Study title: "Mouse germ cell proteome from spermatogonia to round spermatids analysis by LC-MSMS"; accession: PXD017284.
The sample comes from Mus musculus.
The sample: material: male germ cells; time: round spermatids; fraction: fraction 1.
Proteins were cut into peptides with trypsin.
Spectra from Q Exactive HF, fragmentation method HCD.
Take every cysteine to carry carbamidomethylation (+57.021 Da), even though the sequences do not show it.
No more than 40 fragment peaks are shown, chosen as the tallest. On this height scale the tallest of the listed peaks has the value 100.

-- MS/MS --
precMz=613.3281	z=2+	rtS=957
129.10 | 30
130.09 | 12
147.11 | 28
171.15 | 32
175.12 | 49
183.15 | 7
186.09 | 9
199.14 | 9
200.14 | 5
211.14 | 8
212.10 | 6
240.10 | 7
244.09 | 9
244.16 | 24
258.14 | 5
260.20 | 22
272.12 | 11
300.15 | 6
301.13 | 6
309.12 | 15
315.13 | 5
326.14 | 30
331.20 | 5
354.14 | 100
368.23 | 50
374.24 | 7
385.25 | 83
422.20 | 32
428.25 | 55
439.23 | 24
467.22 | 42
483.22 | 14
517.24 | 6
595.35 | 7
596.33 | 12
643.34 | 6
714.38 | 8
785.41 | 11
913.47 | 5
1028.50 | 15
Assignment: VVNGAAASQPPSK
Conf.: almost certain, 99%
Elemental formula: C52H88N16O18 | Bond coverage: 8 of 12 | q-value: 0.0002 | Protein: Splicing factor 3B subunit 1 (Sf3b1, Q99NB9) | Protein positions: 183-195 | Order taken from the database: G4-A5, S8-Q9, P11-S12
Fragment matches:
428.25: y4+
171.15: a2+
129.10: y1-H2O+
147.11: y1+
130.09: y1-NH3+
785.41: y8+
199.14: b2+
714.38: y7+
643.34: y6+
913.47: y10+
331.20: y3+